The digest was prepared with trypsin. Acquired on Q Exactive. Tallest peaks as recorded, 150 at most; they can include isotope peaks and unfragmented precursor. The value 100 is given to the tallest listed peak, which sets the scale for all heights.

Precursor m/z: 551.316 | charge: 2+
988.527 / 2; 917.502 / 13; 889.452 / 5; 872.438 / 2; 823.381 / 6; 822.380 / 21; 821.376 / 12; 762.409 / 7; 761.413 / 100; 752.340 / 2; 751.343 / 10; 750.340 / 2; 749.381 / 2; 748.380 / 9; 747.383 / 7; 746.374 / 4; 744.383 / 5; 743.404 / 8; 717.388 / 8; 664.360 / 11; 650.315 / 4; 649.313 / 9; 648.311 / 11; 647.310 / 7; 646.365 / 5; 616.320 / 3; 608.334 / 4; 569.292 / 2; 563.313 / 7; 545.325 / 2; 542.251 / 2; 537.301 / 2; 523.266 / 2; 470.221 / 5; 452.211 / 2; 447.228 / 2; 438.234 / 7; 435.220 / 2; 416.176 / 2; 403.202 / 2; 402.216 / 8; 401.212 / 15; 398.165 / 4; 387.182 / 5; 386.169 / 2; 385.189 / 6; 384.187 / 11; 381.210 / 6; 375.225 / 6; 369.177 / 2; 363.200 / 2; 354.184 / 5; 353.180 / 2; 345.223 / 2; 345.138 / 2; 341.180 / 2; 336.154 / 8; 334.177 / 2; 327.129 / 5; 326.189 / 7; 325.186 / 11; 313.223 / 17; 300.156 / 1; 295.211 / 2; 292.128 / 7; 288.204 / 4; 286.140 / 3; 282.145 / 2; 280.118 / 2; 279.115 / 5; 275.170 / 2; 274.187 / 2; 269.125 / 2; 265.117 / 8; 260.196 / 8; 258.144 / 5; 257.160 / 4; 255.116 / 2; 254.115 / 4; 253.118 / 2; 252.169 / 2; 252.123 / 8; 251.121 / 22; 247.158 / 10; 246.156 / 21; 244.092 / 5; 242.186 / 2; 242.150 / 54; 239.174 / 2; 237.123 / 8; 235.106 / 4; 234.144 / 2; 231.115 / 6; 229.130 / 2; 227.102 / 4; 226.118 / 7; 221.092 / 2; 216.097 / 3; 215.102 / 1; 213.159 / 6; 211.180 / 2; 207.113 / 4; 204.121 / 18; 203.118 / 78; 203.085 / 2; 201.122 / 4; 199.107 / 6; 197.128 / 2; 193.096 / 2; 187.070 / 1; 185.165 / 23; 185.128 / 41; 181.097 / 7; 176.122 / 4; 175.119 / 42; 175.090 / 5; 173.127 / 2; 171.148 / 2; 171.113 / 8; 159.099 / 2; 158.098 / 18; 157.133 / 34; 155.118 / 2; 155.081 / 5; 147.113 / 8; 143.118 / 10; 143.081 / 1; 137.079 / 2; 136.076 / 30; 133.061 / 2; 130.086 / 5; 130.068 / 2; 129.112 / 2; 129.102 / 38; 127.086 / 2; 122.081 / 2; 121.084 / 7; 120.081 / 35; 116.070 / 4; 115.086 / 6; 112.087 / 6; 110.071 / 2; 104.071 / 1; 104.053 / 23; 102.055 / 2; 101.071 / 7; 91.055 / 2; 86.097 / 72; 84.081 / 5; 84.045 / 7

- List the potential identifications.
  ALGVPTTSTVR
Reliability: confident
Alternative assignments: none close

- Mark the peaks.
  y1	175.119
y2	274.187
y5	563.313
y6	664.360
y7	761.413
y7 2+	381.210
y9	917.502
b2	185.128
b3	242.150
y2-NH3	257.160
y7-H2O	743.404
y7-NH3	744.383
a2	157.133
int(PTT-H2O)	282.145
int(PTT)	300.156
immonium L/I	86.097
immonium R-NH3	112.087
immonium R	129.112
y1 iso1	176.122

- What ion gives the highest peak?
  The ion y7 accounts for m/z 761.413: the last 7 residues (PTTSTVR), charge 1+.

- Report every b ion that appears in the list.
  b2 and b3.

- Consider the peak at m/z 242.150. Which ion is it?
  m/z 242.150 = b3; the first 3 residues (ALG), charge 1+.

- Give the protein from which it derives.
  Phycoerythrin Beta subunit (cpeB, A0A0E4G455), residues 110 to 120; the same sequence is also encoded elsewhere (other genes: 1).